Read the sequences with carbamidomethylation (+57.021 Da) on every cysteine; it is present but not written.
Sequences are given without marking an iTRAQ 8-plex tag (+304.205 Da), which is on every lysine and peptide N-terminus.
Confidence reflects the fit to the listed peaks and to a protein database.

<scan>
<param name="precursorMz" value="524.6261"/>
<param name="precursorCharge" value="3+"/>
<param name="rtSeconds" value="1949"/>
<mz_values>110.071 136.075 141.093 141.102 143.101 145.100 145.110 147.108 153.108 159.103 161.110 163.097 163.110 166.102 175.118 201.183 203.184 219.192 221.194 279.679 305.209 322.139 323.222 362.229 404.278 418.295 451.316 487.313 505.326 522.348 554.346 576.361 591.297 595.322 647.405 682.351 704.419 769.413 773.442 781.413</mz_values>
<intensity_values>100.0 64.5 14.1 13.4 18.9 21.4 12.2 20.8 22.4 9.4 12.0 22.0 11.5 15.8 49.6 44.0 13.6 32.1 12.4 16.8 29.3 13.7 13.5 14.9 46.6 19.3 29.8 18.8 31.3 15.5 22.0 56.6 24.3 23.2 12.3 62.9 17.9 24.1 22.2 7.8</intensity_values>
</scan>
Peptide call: VTAAGSVSAYVSR
How sure: 0.99
PTMs: only the fixed ones
Chemical formula: C61[13C]7H114N19[15N]O22
Theoretical neutral mass: 1570.8622 Da
Mass error: -3.6 ppm
Explained intensity: 44%
Backbone bonds with an ion: 9 of 12
Order not fixed by the main ion series: A9-S12
Annotation:
immonium Y	136.075
y1	175.118
tag ion	305.209
int. SAY	322.139
b1	404.278
b2-H2O	487.313
b2	505.326
b3	576.361
y5	595.322
b4	647.405
y6	682.351
b5	704.419
b6-H2O	773.442
y7	781.413

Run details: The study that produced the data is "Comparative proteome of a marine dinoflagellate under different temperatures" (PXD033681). The sample was taken from Prorocentrum donghaiense. Trizol protein extraction, reduction/alkylation, trypsin digestion, C18 desalting, iTRAQ 8-plex labelling, high-pH reversed-phase fractionation, nano-LC-MS/MS on a Q Exactive. Sample conditions: material: cells; medium: K medium in filtered seawater (30 psu); itraq mix: 19, 22, 25 and 28 °C, two biological replicates each. Enzymatic digestion was performed using trypsin. Note that the data were acquired on Q Exactive with HCD fragmentation.